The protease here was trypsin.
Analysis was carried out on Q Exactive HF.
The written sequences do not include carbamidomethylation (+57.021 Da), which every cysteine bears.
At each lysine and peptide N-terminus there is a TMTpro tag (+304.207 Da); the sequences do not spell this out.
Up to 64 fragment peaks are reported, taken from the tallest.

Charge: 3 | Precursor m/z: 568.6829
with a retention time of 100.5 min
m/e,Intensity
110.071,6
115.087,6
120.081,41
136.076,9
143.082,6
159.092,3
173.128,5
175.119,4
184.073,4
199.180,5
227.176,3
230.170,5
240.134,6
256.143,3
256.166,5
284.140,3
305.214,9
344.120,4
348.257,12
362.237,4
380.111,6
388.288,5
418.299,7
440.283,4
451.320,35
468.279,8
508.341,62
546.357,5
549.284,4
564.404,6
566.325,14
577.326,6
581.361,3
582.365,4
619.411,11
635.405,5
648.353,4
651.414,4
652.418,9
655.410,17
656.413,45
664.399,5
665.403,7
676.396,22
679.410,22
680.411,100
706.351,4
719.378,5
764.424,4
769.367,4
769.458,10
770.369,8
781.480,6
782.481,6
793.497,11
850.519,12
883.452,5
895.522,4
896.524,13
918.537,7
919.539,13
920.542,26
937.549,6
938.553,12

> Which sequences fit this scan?
GFGLLGSIFGK (prob. 0.99)

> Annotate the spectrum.
451.32 = y1, 508.34 = y2, 655.41 = y3, 362.24 = b1, 566.33 = b3, 679.41 = b4, 895.52 = y6-NH3, 918.54 = b7-H2O, 651.41 = a4, 120.08 = immonium F, 305.21 = cleaved tag

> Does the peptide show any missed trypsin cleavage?
The peptide contains none.